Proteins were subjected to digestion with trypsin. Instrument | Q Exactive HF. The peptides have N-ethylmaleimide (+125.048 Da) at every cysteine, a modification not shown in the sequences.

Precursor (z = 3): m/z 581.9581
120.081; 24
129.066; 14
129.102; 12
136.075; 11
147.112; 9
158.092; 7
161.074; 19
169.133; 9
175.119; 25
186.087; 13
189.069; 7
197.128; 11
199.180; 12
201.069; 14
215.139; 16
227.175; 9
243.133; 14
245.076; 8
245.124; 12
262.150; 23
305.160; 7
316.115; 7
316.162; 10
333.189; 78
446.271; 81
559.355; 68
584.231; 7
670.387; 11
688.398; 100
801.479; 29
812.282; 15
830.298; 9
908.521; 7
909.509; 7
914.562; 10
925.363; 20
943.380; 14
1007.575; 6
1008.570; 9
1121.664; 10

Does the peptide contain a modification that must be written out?
No reportable modification.

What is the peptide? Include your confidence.
- GAGTDEACLIEILASR (near certain)

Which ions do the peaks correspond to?
ion	m/z
b2	129.066
a3	158.092
y1	175.119
b3	186.087
internal-LI-CO	199.180
internal-IE-CO	215.139
internal-LI	227.175
internal-IE	243.133
internal-DE	245.076
y2-NH3	245.124
y2	262.150
internal-DEA	316.115
y3-NH3	316.162
y3	333.189
y4	446.271
y5	559.355
b7-H2O	584.231
y6-H2O	670.387
y6	688.398
y7	801.479
b8-H2O	812.282
b8	830.298
y8	914.562
b9-H2O	925.363
b9	943.380

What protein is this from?
Annexin (Anxa11, F7FLB7), residues 388 to 403; it is shared, with other genes numbering 1.

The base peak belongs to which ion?
Identity of m/z 688.398: y6 - the last 6 residues (EILASR), charge 1+.